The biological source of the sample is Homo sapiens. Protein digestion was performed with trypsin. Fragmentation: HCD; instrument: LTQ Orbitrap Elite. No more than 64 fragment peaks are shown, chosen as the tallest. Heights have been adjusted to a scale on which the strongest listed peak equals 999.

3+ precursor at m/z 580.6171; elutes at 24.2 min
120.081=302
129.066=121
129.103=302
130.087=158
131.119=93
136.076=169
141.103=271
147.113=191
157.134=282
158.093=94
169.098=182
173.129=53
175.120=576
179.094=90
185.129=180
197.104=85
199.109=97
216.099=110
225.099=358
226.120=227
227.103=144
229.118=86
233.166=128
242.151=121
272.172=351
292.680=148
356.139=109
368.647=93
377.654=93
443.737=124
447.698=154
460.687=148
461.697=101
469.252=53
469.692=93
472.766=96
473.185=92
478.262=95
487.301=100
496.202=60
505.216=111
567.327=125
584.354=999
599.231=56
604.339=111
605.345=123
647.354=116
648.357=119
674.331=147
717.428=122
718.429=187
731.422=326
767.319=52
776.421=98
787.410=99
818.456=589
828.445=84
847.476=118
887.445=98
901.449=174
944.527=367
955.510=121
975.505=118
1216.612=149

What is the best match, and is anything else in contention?
APSHMSSSHSFPQLAR
Certainty: near certain
Alternatives: nothing close

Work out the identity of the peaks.
175.12 -> y1, 487.30 -> y4, 584.35 -> y5, 292.68 -> y5²⁺, 731.42 -> y6, 818.46 -> y7, 955.51 -> y8, 478.26 -> y8²⁺, 1216.61 -> y11, 674.33 -> y12²⁺, 169.10 -> b2, 461.70 -> b9²⁺, 505.22 -> b10²⁺, 158.09 -> y1-NH3, 567.33 -> y5-NH3, 469.25 -> y8-H2O²⁺, 767.32 -> b8-H2O, 141.10 -> a2, 157.13 -> int LA-CO, 185.13 -> int LA, 197.10 -> int SH-CO, 225.10 -> int SH, 226.12 -> int PQ, 242.15 -> int QL, 356.14 -> int SHM, 120.08 -> imm(F)

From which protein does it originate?
Angiomotin-like protein 2 (AMOTL2, Q9Y2J4), residues 174 to 189.

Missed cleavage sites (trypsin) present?
It has none.

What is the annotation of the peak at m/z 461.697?
The ion b9²⁺ gives the peak at m/z 461.697; it corresponds to the first 9 residues (APSHMSSSH), charge 2+.

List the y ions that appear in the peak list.
y1, y4, y5, y6, y7, y8, y11 and y12.